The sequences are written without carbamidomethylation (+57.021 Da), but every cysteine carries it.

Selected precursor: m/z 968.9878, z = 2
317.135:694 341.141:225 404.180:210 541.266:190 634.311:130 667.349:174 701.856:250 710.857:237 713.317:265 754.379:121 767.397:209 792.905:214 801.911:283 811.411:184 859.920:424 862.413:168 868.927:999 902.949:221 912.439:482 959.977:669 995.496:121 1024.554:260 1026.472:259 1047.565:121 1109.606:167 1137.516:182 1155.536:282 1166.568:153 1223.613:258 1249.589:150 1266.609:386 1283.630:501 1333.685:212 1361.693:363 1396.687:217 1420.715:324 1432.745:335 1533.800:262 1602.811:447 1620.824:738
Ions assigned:
404.180 → y4
541.266 → b5
713.317 → y7
754.379 → y14-NH3++
767.397 → b14++
801.911 → b15-H2O++
859.920 → y16-H2O++
868.927 → y16++
902.949 → b17++
912.439 → y17++
959.977 → p-H2O++
1024.554 → b9
1026.472 → y10
1137.516 → y11-H2O
1155.536 → y11
1266.609 → y12-NH3
1283.630 → y12
1361.693 → b12
1396.687 → y13
1432.745 → b13
1533.800 → b14
1602.811 → b15-H2O
1620.824 → b15
Putative peptide: ISPDQIKELAEHATSPSN
Chance of being right: 99%
Mods: none; Chemical formula: C82H133N23O31; Precursor mass error: +3.7 ppm; Cleavages seen: 13 of 17; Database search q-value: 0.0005; Measured neutral mass: 1935.961 Da

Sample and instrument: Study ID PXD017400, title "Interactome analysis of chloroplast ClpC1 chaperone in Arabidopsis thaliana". Sample: Arabidopsis thaliana. Conditions of this sample: material: rosette leaf, StrepTactin affinity eluate. Protease for the digest: trypsin. The peptides were measured on Q Exactive.